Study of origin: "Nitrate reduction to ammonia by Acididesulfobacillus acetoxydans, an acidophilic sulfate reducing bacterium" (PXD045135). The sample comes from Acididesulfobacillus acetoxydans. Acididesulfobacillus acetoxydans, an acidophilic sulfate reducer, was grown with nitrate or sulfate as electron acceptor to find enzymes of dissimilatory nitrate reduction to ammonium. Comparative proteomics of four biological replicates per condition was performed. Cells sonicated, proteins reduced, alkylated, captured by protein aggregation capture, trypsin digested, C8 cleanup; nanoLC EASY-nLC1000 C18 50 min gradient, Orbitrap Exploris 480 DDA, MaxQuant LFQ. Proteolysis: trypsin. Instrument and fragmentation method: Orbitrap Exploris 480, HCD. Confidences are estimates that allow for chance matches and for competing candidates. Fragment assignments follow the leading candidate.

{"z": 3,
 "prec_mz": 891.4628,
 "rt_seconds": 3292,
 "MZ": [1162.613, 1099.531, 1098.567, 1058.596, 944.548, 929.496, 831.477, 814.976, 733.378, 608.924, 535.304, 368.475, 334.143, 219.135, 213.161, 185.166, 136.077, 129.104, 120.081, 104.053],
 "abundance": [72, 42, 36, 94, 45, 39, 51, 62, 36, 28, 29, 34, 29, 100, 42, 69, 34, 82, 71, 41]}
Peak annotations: 104.053 -> immonium M | 120.081 -> immonium F | 185.166 -> a2 | 213.161 -> b2 | 219.135 -> y2 | 831.477 -> b7 | 944.548 -> b8 | 1058.596 -> b10 | 1099.531 -> y9
Call: VLVEKFDIGGISSVEDDLKMFMTV, probability 90%
Modifications: none
Chemical formula: C120H194N26O38S2
Theoretical neutral mass: 2671.3489 Da
Error: +6.6 ppm
Intensity explained: 53%
Protein match: Hydroxylamine reductase (hcp, A0A8S0W699)
Observed mass: 2671.367 Da